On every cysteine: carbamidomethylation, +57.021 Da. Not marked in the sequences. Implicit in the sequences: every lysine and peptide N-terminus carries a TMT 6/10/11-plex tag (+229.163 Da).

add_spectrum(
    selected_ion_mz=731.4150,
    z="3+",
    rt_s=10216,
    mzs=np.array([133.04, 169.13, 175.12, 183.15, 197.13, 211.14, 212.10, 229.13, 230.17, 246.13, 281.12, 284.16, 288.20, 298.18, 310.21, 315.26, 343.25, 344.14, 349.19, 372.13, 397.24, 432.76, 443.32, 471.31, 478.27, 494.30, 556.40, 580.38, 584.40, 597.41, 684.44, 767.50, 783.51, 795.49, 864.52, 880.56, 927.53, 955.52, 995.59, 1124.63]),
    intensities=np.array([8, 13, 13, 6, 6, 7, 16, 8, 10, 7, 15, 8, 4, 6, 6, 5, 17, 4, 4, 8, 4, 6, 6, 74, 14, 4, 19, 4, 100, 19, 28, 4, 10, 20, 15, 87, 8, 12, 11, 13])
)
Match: LQLPNCIEDPVSPIVLR
Conf.: near certain
PTMs: only the fixed ones | Molecular formula: C95[13C]4H167N24[15N]O28S | Calculated mass: 2191.2238 Da | Share of listed intensity explained: 88% | From protein: Integrin alpha-M (ITGAM, P11215) | Protein positions: 716-732 | Measured neutral mass: 2191.223 Da | Order not shown by the fragments: P4-N5, P13-V15
Peak assignments: 584.40 (b3), 880.56 (y8), 471.31 (b2), 684.44 (y6), 795.49 (b5), 556.40 (a3), 597.41 (y5), 343.25 (b1), 212.10 (int PN), 175.12 (y1), 1124.63 (y10), 169.13 (int PV-CO), 955.52 (b6), 995.59 (y9), 230.17 (cleaved tag), 783.51 (y7), 927.53 (a6), 133.04 (imm. C(cam)), 284.16 (int PVS), 372.13 (int PNC), 211.14 (int LP), 310.21 (int PIV), 298.18 (int SPI), 443.32 (a2), 197.13 (int PV), 183.15 (int LP-CO), 315.26 (a1), 580.38 (y5-NH3), 494.30 (int PVSPI), 288.20 (y2), 767.50 (a5), 397.24 (int VSPI)

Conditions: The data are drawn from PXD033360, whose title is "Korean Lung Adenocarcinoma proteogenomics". The biological material was derived from Homo sapiens. The sample: material: lung tissue; clinical group: never-smoker lung adenocarcinoma without EGFR or ALK alteration; extract: tryptic peptides, high-pH reversed-phase fraction, global proteome; fraction: 7. The protease used was trypsin. Measured on Q Exactive (HCD).